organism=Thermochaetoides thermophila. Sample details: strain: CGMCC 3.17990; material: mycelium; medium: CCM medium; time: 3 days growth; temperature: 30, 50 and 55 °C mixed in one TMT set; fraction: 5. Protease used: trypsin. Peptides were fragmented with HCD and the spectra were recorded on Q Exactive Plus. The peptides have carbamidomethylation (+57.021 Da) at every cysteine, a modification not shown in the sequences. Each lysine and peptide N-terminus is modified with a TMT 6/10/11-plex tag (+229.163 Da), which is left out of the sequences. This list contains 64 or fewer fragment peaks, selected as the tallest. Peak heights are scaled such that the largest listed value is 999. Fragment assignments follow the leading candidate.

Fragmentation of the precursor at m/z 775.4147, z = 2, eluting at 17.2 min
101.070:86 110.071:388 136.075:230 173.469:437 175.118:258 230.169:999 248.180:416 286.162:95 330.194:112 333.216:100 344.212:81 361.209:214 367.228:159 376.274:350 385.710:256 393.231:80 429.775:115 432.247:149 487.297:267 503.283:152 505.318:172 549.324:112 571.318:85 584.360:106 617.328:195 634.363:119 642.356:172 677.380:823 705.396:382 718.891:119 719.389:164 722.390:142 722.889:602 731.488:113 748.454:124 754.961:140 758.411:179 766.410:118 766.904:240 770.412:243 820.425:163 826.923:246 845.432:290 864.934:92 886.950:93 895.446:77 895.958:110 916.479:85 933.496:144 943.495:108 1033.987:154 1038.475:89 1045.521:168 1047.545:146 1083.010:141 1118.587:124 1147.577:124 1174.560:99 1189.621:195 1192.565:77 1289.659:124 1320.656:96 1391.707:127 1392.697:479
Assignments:
ion	m/z
tag ion	230.169
a(1)	333.216
b(1)	361.209
y(1)	376.274
b(2)	432.247
b(3)	503.283
y(2)	505.318
b(4)	617.328
y(3)	634.363
y(4)	705.396
precursor-H2O++	766.410
precursor-NH3++	766.904
y(5)	820.425
b(6)	845.432
b(7)	916.479
y(6)	933.496
b(8)	1045.521
y(7)	1047.545
y(8)	1118.587
b(9)	1174.560
y(9)	1189.621
Ranking:
* MAANLDAEEK (confidence 99%)
Calculated monoisotopic mass: 1548.8223 Da | Precursor mass error: -4.8 ppm | Matched intensity: 36% | Bond coverage: 9 of 9 | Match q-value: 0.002 | Source protein: Uncharacterized protein (CTHT_0053670, G0SBI2) | Residues: 49-58 | Protein's organism: Chaetomium thermophilum | Observed mass: 1548.815 Da